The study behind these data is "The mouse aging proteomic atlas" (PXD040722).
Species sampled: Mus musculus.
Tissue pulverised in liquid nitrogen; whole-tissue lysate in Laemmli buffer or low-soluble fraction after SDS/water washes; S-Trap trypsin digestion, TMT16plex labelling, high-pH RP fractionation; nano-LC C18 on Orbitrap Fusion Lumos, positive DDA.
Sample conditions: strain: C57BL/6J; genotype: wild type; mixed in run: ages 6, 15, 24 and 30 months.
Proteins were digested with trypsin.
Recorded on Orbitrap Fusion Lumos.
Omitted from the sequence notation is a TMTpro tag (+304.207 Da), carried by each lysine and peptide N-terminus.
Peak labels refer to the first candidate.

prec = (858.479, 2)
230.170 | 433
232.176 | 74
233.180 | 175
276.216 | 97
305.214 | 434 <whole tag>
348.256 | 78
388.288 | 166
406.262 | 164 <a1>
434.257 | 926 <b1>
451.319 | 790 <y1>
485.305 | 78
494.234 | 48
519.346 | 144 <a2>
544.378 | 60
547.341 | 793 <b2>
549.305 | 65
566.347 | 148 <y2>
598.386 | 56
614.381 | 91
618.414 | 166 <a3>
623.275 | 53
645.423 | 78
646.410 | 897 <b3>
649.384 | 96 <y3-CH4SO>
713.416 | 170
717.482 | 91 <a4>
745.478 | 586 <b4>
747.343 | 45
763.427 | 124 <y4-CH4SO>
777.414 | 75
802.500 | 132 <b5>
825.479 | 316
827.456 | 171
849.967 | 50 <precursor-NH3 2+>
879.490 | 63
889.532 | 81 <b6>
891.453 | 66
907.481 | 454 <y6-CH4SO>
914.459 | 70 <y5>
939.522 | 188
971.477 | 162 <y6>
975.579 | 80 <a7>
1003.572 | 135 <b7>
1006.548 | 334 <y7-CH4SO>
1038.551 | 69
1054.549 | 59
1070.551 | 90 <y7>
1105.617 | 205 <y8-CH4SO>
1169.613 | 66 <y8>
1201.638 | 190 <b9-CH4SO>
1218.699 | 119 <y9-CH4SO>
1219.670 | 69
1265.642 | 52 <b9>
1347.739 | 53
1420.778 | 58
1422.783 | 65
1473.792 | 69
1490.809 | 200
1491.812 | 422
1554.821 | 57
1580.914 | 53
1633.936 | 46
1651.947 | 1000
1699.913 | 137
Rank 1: EIVVGSNM(ox)DK, high, 99%
Calculated mass: 1714.9421 Da | Bond coverage: 9 of 9 | Protein: Cyclin-dependent kinase 11B (Cdk11b, P24788) | Taxon: Mus musculus | Observed mass: 1714.943 Da